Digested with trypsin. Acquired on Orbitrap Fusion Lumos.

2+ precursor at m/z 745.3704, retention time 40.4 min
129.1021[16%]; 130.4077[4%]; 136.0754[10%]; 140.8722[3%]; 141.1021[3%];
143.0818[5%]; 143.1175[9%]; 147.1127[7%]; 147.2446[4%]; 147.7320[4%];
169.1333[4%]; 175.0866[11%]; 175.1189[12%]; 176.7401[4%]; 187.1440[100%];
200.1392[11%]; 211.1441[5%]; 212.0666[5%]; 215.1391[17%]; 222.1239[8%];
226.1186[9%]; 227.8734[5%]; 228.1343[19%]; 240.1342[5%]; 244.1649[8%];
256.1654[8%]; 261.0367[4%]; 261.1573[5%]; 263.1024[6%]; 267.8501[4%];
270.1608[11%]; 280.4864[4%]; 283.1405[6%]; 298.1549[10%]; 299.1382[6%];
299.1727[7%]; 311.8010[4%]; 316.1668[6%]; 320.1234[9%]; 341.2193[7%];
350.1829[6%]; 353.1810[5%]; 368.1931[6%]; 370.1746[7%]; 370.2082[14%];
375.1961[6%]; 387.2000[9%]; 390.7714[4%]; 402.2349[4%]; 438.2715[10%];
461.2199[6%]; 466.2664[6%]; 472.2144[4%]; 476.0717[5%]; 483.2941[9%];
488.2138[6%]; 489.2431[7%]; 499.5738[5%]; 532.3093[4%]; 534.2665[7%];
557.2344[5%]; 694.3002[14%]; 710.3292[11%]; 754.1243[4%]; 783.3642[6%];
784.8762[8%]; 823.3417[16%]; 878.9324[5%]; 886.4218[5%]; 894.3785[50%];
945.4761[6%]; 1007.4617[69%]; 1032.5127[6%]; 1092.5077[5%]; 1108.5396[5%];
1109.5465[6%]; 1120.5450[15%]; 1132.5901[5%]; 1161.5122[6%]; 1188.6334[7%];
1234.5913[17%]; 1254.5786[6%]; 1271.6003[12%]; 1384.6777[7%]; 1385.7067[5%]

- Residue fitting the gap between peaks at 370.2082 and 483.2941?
  The spacing of 113.0859 matches leucine or isoleucine (L/I), whose residue mass is 113.0841.

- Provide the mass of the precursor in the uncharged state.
  1488.726 Da; that is (m/z − 1.00728) times 2.

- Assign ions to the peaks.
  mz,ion
175.1189,y_1 +R
387.2000,y_3 +PD
534.2665,y_4 +F
694.3002,y_5 +C(cam)
823.3417,y_6 +E
894.3785,y_7 +A
1007.4617,y_8 +L
1120.5450,y_9 +I
1234.5913,y_10 +N
143.0818,b_2 +AA
256.1654,b_3 +L
370.2082,b_4 +N
483.2941,b_5 +I
370.1746,y_3-NH3
353.1810,b_4-NH3
466.2664,b_5-NH3
299.1727,ALN internal
341.2193,LNI internal

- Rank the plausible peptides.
  AALNILAEC(cam)FPDR
Estimated confidence: highly likely

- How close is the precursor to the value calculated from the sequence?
  Referenced to the computed m/z of 745.3770, the error is -8.9 ppm.

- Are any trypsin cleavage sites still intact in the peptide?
  Missed sites: 0.

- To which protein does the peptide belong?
  Agmatine deiminase (Fjoh_3413, A5FED9), residues 308 to 320.

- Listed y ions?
  y1, y3, y4, y5, y6, y7, y8, y9 and y10.